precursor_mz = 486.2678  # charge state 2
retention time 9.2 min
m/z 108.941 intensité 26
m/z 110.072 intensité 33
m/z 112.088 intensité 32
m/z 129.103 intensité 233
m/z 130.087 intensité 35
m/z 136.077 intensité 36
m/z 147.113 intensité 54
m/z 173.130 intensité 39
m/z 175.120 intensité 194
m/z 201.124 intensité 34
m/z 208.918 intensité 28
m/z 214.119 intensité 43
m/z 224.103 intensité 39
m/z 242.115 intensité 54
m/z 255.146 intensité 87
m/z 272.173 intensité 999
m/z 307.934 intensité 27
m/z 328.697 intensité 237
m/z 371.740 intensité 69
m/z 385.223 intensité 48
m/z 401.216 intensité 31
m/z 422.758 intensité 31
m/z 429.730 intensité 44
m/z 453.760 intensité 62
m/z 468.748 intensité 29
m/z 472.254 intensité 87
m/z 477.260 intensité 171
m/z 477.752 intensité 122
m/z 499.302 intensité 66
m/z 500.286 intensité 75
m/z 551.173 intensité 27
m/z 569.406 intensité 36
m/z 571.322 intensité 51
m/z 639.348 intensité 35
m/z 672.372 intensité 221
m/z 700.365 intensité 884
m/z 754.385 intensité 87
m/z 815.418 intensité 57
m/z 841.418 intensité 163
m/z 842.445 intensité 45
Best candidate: LSDRVEPR (very high)
Modified residues: none
Calculated monoisotopic mass: 970.5196 Da
Share of listed intensity explained: 77%
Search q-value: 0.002
Neutral mass: 970.521 Da
What each peak is: 175.120 y1, 272.173 y2, 401.216 y3, 500.286 y4, 328.697 y5²⁺, 429.730 y7²⁺, 201.124 b2, 472.254 b4, 571.322 b5, 700.365 b6, 255.146 y2-NH3, 754.385 y6-NH3, 841.418 y7-NH3, 173.130 a2, 672.372 a6, 477.260 precursor-H2O²⁺, 477.752 precursor-NH3²⁺, 385.223 int(RVE), 112.088 imm(R-NH3)

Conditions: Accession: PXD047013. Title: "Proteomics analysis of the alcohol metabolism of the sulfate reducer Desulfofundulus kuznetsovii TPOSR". The biological source of the sample is Desulfofundulus sp. TPOSR. Sample conditions: strain: TPOSR (DSM 110707); genome: GCF_011393055.1; material: cells; treatment: lactate (20 mM) as electron donor; time: mid-exponential phase. The proteins underwent trypsin digestion. Instrument: Orbitrap Exploris 480 (fragmentation by HCD).